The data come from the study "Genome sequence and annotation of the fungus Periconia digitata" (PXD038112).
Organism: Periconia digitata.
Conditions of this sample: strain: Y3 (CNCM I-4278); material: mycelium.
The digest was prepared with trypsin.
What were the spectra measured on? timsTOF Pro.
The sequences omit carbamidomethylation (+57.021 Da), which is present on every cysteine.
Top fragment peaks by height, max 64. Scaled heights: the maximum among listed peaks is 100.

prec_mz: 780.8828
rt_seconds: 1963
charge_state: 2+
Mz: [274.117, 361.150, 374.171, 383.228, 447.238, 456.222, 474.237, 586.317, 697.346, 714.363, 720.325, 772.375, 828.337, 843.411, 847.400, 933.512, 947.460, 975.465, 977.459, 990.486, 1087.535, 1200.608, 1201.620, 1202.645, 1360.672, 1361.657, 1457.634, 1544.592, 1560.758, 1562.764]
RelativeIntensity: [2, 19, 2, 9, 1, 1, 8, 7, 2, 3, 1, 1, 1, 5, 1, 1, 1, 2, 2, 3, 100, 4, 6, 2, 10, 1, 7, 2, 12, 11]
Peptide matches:
1. SLCIPFEQPDGGIK (firm)
Precursor error: -9.2 ppm
Bonds covered: 7 of 13
Precursor neutral mass: 1559.751 Da
Marked peaks:
mz,ion
361.150,b3+
374.171,int. PFE
456.222,b4-H2O+
474.237,b4+
586.317,y6+
697.346,y7-NH3+
772.375,precursor-NH3++
843.411,y8+
847.400,b7+
947.460,a8+
975.465,b8+
990.486,y9+
1087.535,y10+
1200.608,y11+
1360.672,y12+
1560.758,precursor+